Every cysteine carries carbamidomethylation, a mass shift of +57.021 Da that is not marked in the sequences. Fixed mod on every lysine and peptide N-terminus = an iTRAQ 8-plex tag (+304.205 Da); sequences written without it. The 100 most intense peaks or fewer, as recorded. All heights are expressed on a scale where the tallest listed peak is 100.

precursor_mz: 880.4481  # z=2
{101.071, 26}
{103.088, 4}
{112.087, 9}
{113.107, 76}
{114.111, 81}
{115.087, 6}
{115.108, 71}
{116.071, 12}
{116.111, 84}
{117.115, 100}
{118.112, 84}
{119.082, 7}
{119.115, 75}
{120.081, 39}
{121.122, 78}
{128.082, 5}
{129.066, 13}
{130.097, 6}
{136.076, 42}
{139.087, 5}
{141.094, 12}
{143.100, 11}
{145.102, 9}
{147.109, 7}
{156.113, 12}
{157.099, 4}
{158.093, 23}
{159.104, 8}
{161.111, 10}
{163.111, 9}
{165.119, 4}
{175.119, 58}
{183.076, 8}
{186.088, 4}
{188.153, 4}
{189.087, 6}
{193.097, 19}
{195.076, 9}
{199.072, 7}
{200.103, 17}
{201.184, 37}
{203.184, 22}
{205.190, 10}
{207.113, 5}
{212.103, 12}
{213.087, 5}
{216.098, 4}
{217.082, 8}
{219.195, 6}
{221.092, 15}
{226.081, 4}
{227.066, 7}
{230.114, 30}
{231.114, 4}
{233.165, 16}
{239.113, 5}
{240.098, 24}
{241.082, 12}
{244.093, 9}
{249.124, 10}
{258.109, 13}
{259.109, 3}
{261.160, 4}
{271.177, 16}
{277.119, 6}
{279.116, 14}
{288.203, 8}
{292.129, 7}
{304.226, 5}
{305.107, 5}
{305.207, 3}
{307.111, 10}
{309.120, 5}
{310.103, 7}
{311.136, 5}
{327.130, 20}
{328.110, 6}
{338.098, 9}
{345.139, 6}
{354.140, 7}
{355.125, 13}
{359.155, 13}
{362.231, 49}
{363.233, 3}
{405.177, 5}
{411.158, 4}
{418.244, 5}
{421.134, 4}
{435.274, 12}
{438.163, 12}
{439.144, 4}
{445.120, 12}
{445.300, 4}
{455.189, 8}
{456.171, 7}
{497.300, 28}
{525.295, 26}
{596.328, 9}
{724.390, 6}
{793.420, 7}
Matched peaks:
mz,ion
101.071,immonium Q
112.087,immonium R-NH3
113.107,tag reporter
114.111,tag reporter
115.108,tag reporter
116.111,tag reporter
117.115,tag reporter
118.112,tag reporter
119.115,tag reporter
121.122,tag reporter
136.076,immonium Y
158.093,y1-NH3
175.119,y1
271.177,y2-NH3
288.203,y2
305.207,whole tag
327.130,int QDT-H2O
345.139,int QDT
359.155,int TQE
362.231,b1
363.233,b1 13C
405.177,int QEF
418.244,y3-NH3
435.274,y3
497.300,a2
525.295,b2
596.328,b3
724.390,b4
793.420,y6
Peptide: GYAQQDTQEFLR, 0.99
PTMs: only the fixed ones | Chemical formula: C70[13C]7H118N21[15N]O25 | Calculated mass: 1758.8844 Da | Error: -1.5 ppm | Matched intensity: 60% | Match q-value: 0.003 | From protein: Ubiquitin carboxyl-terminal hydrolase (Usp20, A6JU13) | Stretches of unproven order: Q5-D6, T7-E9

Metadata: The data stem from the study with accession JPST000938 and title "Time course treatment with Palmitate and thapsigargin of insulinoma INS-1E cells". Organism: Rattus rattus. Experimental condition: material: INS-1E insulinoma cells; strain: INS-1E. Cleavage enzyme: trypsin. Measured on LTQ Orbitrap Velos (HCD).